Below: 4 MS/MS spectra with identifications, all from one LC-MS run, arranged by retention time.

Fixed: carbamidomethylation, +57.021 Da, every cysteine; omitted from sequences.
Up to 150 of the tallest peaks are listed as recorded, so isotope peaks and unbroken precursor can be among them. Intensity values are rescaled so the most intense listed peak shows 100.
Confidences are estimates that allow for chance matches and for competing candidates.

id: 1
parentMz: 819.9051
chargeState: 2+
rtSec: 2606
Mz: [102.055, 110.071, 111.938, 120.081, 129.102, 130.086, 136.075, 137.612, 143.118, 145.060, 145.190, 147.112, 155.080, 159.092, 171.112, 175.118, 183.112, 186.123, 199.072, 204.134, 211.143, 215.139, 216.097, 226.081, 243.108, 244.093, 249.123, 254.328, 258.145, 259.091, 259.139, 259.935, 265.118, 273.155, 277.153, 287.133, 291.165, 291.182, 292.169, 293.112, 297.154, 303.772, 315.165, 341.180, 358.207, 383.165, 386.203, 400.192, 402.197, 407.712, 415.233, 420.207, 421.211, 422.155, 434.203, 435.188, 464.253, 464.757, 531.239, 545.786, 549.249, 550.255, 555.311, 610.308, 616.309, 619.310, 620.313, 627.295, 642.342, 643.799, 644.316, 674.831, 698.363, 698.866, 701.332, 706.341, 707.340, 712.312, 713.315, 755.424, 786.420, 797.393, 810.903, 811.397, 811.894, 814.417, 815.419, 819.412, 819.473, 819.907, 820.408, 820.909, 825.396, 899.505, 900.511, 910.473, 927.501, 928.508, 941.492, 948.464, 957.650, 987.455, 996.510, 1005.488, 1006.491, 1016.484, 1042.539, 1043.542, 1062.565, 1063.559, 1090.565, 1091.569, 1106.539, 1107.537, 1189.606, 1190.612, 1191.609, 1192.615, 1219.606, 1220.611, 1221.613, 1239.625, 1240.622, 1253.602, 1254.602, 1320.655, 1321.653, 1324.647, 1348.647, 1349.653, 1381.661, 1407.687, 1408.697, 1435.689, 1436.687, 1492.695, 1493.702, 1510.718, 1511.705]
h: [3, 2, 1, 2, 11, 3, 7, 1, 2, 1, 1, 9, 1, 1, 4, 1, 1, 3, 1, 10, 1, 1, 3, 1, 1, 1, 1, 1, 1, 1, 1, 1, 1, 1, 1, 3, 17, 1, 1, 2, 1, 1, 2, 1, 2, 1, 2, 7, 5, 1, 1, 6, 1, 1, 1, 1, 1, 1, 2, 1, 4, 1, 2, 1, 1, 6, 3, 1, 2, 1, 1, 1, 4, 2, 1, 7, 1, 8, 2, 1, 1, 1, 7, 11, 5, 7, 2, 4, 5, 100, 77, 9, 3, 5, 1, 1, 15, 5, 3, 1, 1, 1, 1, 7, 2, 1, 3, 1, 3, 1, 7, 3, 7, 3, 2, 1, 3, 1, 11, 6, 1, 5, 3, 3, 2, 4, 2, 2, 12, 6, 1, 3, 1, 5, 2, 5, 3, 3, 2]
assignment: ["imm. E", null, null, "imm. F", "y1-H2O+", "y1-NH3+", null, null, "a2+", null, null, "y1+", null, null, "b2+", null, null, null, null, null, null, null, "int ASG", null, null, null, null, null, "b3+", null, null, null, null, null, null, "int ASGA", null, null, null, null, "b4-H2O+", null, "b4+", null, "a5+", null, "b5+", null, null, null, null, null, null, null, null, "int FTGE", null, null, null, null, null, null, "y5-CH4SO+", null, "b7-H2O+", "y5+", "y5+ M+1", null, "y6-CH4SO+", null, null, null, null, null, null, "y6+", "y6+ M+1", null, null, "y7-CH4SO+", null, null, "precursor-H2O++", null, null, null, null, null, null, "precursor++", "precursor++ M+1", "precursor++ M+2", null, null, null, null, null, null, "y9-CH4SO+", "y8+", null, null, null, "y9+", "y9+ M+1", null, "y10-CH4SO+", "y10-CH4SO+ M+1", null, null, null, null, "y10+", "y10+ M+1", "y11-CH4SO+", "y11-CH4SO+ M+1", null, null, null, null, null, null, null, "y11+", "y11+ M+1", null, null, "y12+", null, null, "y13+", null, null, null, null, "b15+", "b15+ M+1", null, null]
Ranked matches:
1) VASGAFTGEISPEM[+15.9949]VK (confidence 99%)
Molecular formula: C71H115N17O25S; Protein: Triosephosphate isomerase (LOC116304410, A0A6P8IS64); Residues the ladder does not order: V1-A2, E9-I10, P12-V15

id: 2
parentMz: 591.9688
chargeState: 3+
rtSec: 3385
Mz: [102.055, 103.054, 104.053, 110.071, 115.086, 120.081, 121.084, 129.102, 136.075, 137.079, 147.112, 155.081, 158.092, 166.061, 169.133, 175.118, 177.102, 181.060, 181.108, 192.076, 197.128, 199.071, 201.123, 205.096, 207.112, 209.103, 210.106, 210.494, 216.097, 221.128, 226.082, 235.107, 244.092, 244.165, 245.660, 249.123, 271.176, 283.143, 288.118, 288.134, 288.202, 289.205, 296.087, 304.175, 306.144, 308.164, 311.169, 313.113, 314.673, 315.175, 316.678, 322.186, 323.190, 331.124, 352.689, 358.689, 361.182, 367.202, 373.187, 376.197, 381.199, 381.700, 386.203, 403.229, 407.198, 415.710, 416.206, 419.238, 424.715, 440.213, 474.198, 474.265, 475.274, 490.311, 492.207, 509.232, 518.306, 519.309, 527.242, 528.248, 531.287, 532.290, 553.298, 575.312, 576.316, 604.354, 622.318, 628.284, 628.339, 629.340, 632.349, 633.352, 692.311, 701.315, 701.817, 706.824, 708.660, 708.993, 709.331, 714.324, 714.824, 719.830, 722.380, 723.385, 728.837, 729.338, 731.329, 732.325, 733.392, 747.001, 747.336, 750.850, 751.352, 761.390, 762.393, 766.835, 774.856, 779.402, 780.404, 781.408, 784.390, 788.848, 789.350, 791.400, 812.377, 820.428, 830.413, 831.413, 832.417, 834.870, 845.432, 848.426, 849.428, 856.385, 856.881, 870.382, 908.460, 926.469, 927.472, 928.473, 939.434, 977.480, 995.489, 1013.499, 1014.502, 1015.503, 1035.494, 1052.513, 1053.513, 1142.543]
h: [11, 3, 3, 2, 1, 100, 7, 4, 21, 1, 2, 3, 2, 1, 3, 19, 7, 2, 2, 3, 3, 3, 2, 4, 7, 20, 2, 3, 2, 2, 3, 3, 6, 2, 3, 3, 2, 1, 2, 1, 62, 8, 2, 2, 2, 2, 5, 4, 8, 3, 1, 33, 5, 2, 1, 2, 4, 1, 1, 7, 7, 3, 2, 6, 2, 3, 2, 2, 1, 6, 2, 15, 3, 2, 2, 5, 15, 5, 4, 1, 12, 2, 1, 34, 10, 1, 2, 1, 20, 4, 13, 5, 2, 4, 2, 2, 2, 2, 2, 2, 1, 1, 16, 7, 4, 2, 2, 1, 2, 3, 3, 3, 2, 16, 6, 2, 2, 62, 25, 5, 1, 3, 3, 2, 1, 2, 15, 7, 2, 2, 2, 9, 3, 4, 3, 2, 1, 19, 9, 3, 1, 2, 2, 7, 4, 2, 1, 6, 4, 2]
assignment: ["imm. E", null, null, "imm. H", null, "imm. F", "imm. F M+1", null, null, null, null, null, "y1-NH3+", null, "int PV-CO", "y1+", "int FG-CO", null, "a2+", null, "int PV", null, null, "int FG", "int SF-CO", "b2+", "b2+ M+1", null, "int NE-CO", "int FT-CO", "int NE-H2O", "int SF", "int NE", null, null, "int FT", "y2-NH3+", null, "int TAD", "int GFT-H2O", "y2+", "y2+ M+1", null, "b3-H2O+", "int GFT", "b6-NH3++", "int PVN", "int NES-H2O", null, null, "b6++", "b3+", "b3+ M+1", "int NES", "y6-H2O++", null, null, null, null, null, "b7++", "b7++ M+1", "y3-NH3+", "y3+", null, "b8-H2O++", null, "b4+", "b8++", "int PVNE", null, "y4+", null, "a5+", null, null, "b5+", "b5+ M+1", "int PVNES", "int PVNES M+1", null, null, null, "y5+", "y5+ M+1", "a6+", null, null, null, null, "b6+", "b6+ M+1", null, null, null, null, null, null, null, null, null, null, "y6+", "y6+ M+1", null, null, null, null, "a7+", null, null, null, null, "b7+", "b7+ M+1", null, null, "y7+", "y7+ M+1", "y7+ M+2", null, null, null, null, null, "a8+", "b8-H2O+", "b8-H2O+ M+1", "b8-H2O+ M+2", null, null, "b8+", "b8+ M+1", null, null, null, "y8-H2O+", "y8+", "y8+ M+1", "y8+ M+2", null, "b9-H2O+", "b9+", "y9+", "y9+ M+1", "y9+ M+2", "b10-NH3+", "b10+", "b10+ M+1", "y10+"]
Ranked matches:
1) AHLPVNESFGFTADLR (confidence 99%)
Molecular formula: C80H120N22O24; Protein: Translation elongation factor 2-like (LOC116294198, A0A6P8HY58); Residues the ladder does not order: A1-H2

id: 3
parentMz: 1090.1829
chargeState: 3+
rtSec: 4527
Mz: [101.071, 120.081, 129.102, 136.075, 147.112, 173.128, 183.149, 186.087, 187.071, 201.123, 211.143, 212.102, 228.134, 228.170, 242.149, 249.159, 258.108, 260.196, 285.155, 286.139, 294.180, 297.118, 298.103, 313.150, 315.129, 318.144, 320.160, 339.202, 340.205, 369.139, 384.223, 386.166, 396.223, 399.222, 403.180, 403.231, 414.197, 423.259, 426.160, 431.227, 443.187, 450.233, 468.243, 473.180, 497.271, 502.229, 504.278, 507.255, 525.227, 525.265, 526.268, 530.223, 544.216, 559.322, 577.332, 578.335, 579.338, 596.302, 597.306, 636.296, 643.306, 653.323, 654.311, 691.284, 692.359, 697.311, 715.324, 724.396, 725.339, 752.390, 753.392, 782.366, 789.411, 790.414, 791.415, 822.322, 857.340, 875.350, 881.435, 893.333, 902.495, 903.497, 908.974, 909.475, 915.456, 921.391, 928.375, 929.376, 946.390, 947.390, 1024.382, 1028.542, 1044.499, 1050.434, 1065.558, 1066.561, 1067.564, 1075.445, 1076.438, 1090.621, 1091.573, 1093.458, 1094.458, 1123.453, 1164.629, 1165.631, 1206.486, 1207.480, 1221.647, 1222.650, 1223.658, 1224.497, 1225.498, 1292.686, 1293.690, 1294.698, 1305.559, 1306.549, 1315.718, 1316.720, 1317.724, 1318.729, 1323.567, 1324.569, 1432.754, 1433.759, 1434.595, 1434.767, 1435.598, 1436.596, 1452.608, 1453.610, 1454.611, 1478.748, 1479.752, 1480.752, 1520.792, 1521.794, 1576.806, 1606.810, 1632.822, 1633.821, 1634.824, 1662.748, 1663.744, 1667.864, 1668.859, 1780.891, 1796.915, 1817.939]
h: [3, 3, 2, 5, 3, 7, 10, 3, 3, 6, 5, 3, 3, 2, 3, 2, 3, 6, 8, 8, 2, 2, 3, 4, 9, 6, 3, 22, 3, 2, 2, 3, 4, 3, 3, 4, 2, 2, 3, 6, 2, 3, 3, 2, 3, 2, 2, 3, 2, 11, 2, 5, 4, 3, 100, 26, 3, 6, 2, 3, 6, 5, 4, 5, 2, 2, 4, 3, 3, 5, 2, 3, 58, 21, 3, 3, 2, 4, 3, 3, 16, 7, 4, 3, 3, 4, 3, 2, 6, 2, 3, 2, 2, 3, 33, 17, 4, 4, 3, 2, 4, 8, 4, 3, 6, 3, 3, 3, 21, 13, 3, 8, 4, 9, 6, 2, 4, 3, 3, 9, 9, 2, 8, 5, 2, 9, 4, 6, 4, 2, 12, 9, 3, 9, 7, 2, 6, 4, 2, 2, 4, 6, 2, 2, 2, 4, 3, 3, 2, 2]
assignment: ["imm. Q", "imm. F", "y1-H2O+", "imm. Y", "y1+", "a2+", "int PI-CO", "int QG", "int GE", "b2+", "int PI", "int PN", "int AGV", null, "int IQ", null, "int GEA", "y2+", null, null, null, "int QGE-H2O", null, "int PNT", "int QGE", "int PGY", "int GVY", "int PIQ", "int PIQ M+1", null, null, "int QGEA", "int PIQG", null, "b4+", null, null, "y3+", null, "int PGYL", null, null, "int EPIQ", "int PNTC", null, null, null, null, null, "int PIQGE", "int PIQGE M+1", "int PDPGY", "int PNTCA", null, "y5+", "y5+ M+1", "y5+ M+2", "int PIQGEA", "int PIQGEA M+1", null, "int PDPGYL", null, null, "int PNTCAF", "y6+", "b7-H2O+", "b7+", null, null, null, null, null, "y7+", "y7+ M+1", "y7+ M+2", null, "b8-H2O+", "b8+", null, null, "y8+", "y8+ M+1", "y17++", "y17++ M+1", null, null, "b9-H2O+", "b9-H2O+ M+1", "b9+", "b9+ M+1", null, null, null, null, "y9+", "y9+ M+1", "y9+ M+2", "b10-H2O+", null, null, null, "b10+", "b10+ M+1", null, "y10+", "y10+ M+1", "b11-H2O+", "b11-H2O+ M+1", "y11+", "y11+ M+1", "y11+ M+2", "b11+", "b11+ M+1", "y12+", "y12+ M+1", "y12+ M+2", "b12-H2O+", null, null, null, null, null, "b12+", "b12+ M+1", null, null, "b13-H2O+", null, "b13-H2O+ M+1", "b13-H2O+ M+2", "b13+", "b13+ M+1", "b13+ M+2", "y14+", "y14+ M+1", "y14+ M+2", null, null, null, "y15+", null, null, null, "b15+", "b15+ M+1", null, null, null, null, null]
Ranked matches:
1) SISDPNTCAFMVEPIQGEAGVYIPDPGYLK (confidence 90%)
Molecular formula: C146H222N34O47S2; Protein: Ornithine aminotransferase (LOC116303457, A0A6P8IRH7); Residues the ladder does not order: S1-I2, S3-D4, P5-T7, P14-I15, G17-E18, P26-G27

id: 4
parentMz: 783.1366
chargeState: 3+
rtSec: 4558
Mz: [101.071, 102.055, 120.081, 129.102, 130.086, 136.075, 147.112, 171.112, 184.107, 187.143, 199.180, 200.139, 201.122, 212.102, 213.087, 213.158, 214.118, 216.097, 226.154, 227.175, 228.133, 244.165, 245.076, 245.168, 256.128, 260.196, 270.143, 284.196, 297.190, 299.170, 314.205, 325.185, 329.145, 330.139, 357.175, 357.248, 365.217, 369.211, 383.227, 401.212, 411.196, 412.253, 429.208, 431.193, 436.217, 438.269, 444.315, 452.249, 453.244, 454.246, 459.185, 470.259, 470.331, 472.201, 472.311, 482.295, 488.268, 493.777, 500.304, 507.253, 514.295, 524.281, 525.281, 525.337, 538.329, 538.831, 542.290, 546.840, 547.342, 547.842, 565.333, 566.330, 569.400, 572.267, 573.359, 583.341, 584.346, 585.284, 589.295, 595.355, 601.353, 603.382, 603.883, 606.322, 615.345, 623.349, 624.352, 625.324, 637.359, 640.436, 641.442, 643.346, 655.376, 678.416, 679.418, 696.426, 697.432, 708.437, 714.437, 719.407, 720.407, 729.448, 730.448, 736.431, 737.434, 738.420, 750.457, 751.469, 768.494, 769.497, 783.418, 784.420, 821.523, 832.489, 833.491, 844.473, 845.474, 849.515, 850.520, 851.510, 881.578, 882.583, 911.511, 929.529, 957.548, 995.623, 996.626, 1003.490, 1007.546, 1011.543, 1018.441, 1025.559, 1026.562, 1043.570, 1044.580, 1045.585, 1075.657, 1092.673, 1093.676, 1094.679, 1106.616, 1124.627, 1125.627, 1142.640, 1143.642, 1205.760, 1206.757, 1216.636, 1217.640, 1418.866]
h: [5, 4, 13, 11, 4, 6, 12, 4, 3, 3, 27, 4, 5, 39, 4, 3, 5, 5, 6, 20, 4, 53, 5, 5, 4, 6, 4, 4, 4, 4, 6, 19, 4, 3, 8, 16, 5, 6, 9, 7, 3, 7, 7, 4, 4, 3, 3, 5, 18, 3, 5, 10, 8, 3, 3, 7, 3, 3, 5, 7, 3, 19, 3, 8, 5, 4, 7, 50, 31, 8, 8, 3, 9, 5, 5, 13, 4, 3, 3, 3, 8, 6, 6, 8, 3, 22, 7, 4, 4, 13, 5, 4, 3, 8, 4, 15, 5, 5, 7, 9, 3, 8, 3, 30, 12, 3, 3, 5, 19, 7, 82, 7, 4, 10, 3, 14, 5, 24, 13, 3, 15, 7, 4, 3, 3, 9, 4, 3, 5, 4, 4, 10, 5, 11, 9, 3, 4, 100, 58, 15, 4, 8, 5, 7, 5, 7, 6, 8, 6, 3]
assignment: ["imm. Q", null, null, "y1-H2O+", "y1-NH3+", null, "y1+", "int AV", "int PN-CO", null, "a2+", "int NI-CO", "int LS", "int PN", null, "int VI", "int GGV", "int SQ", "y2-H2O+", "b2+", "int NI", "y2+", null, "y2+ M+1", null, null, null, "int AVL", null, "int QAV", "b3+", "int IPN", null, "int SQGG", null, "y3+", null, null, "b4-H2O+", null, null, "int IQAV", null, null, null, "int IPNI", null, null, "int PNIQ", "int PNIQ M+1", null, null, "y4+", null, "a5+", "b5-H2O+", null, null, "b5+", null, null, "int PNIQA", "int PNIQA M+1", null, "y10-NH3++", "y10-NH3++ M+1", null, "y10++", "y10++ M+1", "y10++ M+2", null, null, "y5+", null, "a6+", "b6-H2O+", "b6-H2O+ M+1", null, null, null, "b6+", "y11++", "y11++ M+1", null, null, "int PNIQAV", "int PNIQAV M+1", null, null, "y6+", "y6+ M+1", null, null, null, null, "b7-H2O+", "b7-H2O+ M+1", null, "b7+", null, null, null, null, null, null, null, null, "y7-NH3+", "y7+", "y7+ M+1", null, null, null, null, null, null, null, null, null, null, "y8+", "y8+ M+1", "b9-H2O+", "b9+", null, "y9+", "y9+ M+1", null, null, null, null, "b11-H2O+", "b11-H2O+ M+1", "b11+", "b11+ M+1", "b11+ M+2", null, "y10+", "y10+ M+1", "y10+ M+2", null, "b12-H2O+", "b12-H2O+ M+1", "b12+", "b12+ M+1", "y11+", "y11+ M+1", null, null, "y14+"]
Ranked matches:
1) LLSSVTISQGGVIPNIQAVLLPK (confidence 99%)
Molecular formula: C107H187N27O31; Protein: Histone H2A (LOC116292838, A0A6P8HTM9); Residues the ladder does not order: S4-V5, S8-Q9

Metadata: organism=Actinia fragacea. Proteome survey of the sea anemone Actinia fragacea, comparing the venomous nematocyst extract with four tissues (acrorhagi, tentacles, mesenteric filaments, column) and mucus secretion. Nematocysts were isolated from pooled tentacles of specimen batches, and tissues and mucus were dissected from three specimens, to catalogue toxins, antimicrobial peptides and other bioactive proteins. Sample conditions: material: nematocysts; extract: SDT buffer protein extract, trypsin digest. Digestion enzyme: trypsin. Measurements were performed with Q Exactive HF as the instrument.